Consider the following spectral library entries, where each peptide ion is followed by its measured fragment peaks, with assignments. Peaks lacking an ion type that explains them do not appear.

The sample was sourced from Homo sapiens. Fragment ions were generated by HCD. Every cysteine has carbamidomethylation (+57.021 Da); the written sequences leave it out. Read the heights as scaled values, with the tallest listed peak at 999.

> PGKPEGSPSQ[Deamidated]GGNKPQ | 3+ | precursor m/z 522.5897
(102.06;169) (imm. E),
(147.08;150) (y1),
(155.08;122) (b2),
(157.10;170) (int(SP-CO)),
(167.08;136) (int(SP-H2O)),
(185.09;258) (int(SP)),
(186.12;209) (int(GK)),
(226.12;308) (y2-H2O),
(226.16;38) (int(KP)),
(227.10;213) (y2-NH3),
(229.09;41) (int(GGN)),
(243.15;44) (int(NK)),
(244.13;895) (y2),
(283.18;535) (b3),
(284.12;134) (int(PEG)),
(296.13;102) (int(PSQ[Deamidated]-H2O)),
(314.14;114) (int(PSQ[Deamidated])),
(318.16;161) (b7-H2O(2+)),
(327.17;39) (b7(2+)),
(357.19;145) (int(GGNK)),
(366.69;174) (b8-H2O(2+)),
(371.16;328) (int(PEGS)),
(372.22;131) (y3),
(375.69;212) (b8(2+)),
(380.23;47) (b4),
(400.19;42) (y8-NH3(2+)),
(410.20;145) (b9-H2O(2+)),
(419.21;112) (b9(2+)),
(457.22;382) (y9(2+)),
(483.73;40) (b10(2+)),
(486.27;102) (y4),
(509.27;52) (b5),
(543.29;186) (y5),
(566.30;114) (b6),
(583.28;90) (y6-NH3),
(600.31;999) (y6),
(635.31;216) (b7-H2O),
(642.30;96) (y13(2+)),
(653.33;618) (b7),
(729.35;375) (y7),
(816.38;539) (y8),
(819.40;116) (b9-H2O),
(837.41;132) (b9),
(913.44;143) (y9)
Est. probability: 99%

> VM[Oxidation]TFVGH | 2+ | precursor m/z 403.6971
(110.07;382) (imm. H),
(120.08;62) (imm. F),
(156.08;832) (y1),
(183.11;82) (b2-CH4SO),
(195.09;153) (y2-H2O),
(213.10;999) (y2),
(221.13;108) (int(TF-CO)),
(230.12;25) (y4(2+)),
(231.11;50) (int(TF-H2O)),
(247.11;155) (b2),
(249.09;87) (int(M[Oxidation]T)),
(249.12;130) (int(TF)),
(271.64;48) (y5-H2O(2+)),
(284.16;31) (b3-CH4SO),
(294.16;29) (y3-H2O),
(312.17;518) (y3),
(322.16;50) (y6-CH4SO(2+)),
(330.15;25) (b3-H2O),
(345.16;93) (y6-H2O(2+)),
(354.16;27) (y6(2+)),
(371.70;112) (p-CH4SO(2+)),
(396.16;51) (int(M[Oxidation]TF)),
(459.24;255) (y4),
(467.23;23) (a4),
(477.22;26) (b4-H2O),
(495.23;22) (b4),
(542.27;85) (y5-H2O),
(560.28;387) (y5),
(576.28;27) (b5-H2O),
(587.32;33) (b6-CH4SO),
(643.32;139) (y6-CH4SO),
(689.31;103) (y6-H2O),
(707.32;147) (y6)
Est. probability: 99%

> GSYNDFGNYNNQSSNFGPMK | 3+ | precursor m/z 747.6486
(101.07;52) (imm. Q),
(120.08;232) (imm. F),
(127.05;46) (b2-H2O),
(129.10;141) (y1-H2O),
(130.09;91) (y1-NH3),
(136.08;999) (imm. Y),
(147.11;186) (y1),
(155.08;41) (int(GP)),
(184.07;25) (int(SN-H2O)),
(202.08;46) (int(SN)),
(250.12;25) (int(YN-CO)),
(278.11;116) (int(YN)),
(278.15;61) (y2),
(290.11;98) (b3-H2O),
(319.14;30) (int(FGN)),
(375.21;223) (y3),
(377.15;52) (int(NDF)),
(393.14;70) (int(YND)),
(432.23;359) (y4),
(537.19;30) (b5),
(579.30;121) (y5),
(693.34;103) (y6),
(780.37;204) (y7),
(867.40;325) (y8),
(978.43;68) (y9-NH3),
(995.47;65) (y9),
(1206.53;25) (y11-NH3)
Est. probability: 99%

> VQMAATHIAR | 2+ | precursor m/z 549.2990
(110.07;47) (imm. H),
(175.12;172) (y1),
(200.14;27) (a2),
(211.11;161) (b2-NH3),
(228.13;451) (b2),
(246.16;31) (y2),
(322.19;36) (int(HIA)),
(359.17;45) (b3),
(359.24;27) (y3),
(435.73;38) (y8(2+)),
(490.76;154) (y9-H2O(2+)),
(491.25;220) (y9-NH3(2+)),
(496.30;113) (y4),
(597.35;149) (y5),
(668.38;208) (y6),
(739.42;444) (y7),
(853.43;24) (y8-NH3),
(870.46;999) (y8),
(981.49;76) (y9-NH3)
Est. probability: 99%